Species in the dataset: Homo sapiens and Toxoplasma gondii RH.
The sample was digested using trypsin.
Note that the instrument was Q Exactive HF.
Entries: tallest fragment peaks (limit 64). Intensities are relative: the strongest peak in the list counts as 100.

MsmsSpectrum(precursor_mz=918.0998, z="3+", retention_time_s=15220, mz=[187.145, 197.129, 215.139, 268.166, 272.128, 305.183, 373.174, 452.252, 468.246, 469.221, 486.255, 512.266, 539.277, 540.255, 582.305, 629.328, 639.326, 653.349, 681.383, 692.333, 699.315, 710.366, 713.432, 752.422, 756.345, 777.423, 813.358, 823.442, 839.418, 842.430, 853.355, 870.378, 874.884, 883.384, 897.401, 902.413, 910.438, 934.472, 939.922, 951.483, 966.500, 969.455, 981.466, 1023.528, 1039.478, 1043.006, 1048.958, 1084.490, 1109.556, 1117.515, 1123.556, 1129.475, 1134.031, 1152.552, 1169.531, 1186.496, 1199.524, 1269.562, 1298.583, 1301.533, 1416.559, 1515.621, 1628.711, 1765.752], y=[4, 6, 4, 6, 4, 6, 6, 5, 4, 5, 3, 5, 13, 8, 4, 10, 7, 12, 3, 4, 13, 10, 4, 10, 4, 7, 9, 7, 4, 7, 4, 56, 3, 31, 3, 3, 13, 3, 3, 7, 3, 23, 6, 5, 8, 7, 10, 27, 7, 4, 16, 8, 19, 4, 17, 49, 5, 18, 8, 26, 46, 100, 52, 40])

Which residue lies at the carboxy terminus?
K, that is, lysine.

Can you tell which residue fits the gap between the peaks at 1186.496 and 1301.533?
The match is aspartate (D): gap 115.037, residue mass 115.027.

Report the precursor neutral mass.
Subtract 1.00728 from the m/z and multiply the result by 3: 2751.278 Da.

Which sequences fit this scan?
{"LTAEAVASMIHIVDDGC[+57.0215]VGNC[+57.0215]SFTGK": 0.99}

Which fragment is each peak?
y3 (305.183), y4 (452.252), y5 (539.277), y6 (699.315), y7 (813.358), y8 (870.378), y9 (969.455), y10 (1129.475), y11 (1186.496), y12 (1301.533), y13 (1416.559), y14 (1515.621), y15 (1628.711), y16 (1765.752), y16^2 (883.384), y17^2 (939.922), y19^2 (1048.958), y20^2 (1084.490), y21^2 (1134.031), y22^2 (1169.531), y24^2 (1269.562), b2 (215.139), b5 (486.255), y8-NH3 (853.355), y16-NH3^2 (874.884), b2-H2O (197.129), b3-H2O (268.166), b5-H2O (468.246), a2 (187.145), internal TAEA (373.174), internal SMIH (469.221)

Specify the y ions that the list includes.
y3, y4, y5, y6, y7, y8, y9, y10, y11, y12, y13, y14, y15, y16, y17, y19, y20, y21, y22 and y24.

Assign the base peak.
The ion observed at m/z 1515.621 is y14. It represents the last 14 residues (VDDGCVGNCSFTGK), charge 1+.

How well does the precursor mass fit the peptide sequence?
The theoretical value, m/z 918.0962, yields a relative error of +4.0 ppm.

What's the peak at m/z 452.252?
You are looking at y4 at m/z 452.252, which corresponds to the last 4 residues (FTGK), charge 1+.